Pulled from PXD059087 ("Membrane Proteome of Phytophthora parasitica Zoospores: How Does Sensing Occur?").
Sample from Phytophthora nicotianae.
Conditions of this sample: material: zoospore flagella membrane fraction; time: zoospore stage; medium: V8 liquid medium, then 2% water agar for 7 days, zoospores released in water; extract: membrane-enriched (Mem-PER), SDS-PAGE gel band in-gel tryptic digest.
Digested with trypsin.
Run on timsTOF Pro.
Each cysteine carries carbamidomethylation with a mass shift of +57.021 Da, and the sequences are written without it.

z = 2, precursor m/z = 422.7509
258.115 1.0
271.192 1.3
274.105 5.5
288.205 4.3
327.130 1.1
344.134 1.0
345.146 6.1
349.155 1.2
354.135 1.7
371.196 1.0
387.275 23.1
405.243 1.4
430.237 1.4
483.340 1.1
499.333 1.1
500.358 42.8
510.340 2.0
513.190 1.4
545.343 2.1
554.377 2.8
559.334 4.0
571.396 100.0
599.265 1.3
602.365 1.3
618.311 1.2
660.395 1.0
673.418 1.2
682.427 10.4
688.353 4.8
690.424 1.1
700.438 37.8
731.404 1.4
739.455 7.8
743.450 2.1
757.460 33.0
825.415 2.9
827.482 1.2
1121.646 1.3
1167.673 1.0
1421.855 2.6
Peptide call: SGEALVIR
Confidence in the match: firm, 99%
Chemical formula: C36H65N11O12
Precursor error: +6.9 ppm
Intensity explained: 85%
Neutral mass: 843.487 Da
Assigned peaks: {"288.21": "y2", "387.28": "y3", "500.36": "y4", "571.40": "y5", "700.44": "y6", "757.46": "y7", "274.11": "b3", "345.15": "b4", "682.43": "y6-H2O", "739.46": "y7-H2O", "327.13": "b4-H2O", "371.20": "GEAL internal"}